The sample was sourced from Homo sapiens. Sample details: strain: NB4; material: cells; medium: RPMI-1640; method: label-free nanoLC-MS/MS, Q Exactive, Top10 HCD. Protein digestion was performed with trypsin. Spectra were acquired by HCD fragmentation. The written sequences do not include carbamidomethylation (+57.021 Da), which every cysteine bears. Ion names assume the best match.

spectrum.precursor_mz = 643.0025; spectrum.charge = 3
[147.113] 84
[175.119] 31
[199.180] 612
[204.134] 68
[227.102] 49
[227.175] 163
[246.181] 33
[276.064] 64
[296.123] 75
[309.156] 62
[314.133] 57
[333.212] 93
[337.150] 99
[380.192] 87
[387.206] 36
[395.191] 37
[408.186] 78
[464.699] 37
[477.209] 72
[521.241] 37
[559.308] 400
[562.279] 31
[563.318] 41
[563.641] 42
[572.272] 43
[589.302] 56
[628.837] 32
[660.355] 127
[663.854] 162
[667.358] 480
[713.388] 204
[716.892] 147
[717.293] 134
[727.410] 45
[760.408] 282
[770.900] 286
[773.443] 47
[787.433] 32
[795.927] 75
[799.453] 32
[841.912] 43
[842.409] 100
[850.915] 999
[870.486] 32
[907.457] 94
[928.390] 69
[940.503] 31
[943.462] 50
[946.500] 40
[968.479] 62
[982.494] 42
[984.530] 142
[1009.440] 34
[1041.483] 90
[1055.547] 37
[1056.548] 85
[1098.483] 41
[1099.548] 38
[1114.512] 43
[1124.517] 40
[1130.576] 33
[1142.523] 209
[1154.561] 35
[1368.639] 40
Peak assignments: 147.113 -> y1; 246.181 -> y2; 333.212 -> y3; 559.308 -> y5; 660.355 -> y6; 773.443 -> y7; 984.530 -> y9; 663.854 -> y12^2; 713.388 -> y13^2; 770.900 -> y14^2; 850.915 -> y15^2; 907.457 -> y16^2; 227.175 -> b2; 387.206 -> b3; 943.462 -> b8; 1154.561 -> b10; 841.912 -> y15-18^2; 842.409 -> y15-17^2; 199.180 -> a2; 227.102 -> PE internal; 276.064 -> CD internal; 296.123 -> PES-18 internal; 314.133 -> PES internal
Proposed sequence: LICDVARDPNLTPESVK (near certain, 99%)
Mods: only the fixed ones
Molecular formula: C82H139N23O28S
Monoisotopic mass: 1925.9881 Da
Mass error: -1.2 ppm
Intensity explained: 56%
Species: Homo sapiens
Measured neutral mass: 1925.986 Da
Stretches of unproven order: A6-D8, P9-N10, P13-E14